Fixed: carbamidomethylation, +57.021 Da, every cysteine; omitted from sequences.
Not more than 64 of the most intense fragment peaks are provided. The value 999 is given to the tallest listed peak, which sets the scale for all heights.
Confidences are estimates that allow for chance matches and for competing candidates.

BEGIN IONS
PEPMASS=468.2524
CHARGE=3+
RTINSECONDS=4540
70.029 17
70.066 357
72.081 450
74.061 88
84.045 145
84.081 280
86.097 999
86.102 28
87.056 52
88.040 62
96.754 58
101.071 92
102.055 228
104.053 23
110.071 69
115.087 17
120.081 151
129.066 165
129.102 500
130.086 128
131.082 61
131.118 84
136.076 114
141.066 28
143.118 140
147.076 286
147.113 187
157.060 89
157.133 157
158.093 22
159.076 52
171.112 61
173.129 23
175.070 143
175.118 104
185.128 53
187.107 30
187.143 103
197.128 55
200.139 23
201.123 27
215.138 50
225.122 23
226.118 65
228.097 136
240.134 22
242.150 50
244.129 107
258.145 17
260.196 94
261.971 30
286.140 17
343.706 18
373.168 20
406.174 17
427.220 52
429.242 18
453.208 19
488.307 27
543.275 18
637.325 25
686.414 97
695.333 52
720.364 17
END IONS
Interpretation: SSAVDKEPTVEIK
How sure: 90%
Runners-up: n/a
Modifications: none; Monoisotopic mass: 1401.7351 Da; Mass error: +0.2 ppm; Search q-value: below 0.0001; Measured neutral mass: 1401.735 Da
Peak assignments: 70.066 -> immonium P; 72.081 -> immonium V; 74.061 -> y1^2; 84.045 -> immonium E-H2O; 84.081 -> immonium K-NH3; 86.097 -> immonium L/I; 88.040 -> immonium D; 102.055 -> immonium E; 129.102 -> y1-H2O; 130.086 -> y1-NH3; 131.082 -> internal-SA-CO; 141.066 -> internal-SA-H2O; 143.118 -> internal-AV-CO; 147.076 -> a2; 147.113 -> y1; 157.060 -> b2-H2O; 159.076 -> internal-SA; 171.112 -> internal-AV; 173.129 -> internal-TV-CO; 175.070 -> b2; 201.123 -> internal-TV; 228.097 -> b3-H2O; 240.134 -> internal-KE-H2O; 244.129 -> internal-DK; 258.145 -> internal-KE; 260.196 -> y2; 286.140 -> b6-NH3^2; 343.706 -> y6^2; 373.168 -> internal-DKE; 427.220 -> internal-EPTV; 488.307 -> y4; 686.414 -> y6

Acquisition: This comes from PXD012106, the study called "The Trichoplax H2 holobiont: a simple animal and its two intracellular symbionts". The biological source of the sample is Trichoplax sp. H2. Metaproteomics of whole Trichoplax H2 animals hosting two intracellular bacterial symbionts. Pooled samples of 10 or 30 individuals were analysed to characterise symbiont physiology. No experimental contrast between conditions is designed. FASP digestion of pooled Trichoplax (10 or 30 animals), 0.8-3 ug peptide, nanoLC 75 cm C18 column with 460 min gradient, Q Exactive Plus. Sample conditions: material: whole animals. Cleaved with trypsin. The peptide ions were fragmented by HCD.